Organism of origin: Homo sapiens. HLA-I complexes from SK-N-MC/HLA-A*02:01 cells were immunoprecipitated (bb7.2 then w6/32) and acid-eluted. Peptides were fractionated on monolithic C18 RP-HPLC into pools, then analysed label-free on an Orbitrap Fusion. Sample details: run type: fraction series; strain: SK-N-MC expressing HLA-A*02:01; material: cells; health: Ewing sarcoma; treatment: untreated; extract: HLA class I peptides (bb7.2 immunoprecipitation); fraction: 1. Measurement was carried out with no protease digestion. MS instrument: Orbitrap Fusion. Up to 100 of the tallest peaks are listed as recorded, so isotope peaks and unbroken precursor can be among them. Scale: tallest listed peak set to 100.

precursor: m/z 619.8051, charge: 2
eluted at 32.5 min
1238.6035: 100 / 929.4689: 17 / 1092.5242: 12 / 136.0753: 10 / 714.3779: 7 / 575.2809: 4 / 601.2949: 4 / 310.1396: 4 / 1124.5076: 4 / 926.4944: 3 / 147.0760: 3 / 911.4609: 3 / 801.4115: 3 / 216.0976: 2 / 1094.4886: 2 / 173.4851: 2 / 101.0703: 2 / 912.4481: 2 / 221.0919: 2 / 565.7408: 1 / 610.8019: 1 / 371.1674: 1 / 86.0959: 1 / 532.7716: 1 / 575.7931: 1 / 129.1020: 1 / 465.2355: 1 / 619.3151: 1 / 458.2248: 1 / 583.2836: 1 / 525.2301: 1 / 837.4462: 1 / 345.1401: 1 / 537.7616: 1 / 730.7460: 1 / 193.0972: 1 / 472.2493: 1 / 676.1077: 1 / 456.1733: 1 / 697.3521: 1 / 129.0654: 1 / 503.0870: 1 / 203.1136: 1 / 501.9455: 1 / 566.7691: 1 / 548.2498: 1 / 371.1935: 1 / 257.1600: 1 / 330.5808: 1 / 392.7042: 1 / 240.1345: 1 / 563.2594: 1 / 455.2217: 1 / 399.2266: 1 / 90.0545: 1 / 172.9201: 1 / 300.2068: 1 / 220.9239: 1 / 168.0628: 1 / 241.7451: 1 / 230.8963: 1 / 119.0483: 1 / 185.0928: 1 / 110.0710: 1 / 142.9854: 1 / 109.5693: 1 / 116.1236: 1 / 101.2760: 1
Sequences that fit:
- KQSQELSQYGA (confidence 0.99)
Modifications: none
Calculated monoisotopic mass: 1237.5939 Da
Error: +1.4 ppm
Bond coverage: 8 of 10
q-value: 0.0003
Protein: Zinc finger MIZ domain-containing protein 2 (ZMIZ2, Q8NF64)
Species: Homo sapiens
Neutral mass: 1237.596 Da
Order not shown by the fragments: K1-Q2, S3-Q4
Marked peaks: 1238.60 is parent+; 929.47 is b8+; 1092.52 is b9+; 136.08 is imm Y; 714.38 is b6+; 575.28 is b10++; 601.29 is b5+; 310.14 is y3+; 147.08 is y2+; 911.46 is b8-H2O+; 801.41 is b7+; 101.07 is imm Q; 912.45 is b8-NH3+; 610.80 is parent-H2O++; 86.10 is imm L/I; 465.24 is b8++; 458.22 is internal-SQEL; 583.28 is b5-H2O+; 525.23 is y5+; 345.14 is internal-SQE; 537.76 is b9-H2O++; 472.25 is b4+; 697.35 is b6-NH3+; 129.07 is y2-H2O+; 566.77 is b10-NH3++; 371.19 is internal-QEL; 257.16 is b2+; 240.13 is b2-NH3+; 455.22 is b4-NH3+; 90.05 is y1+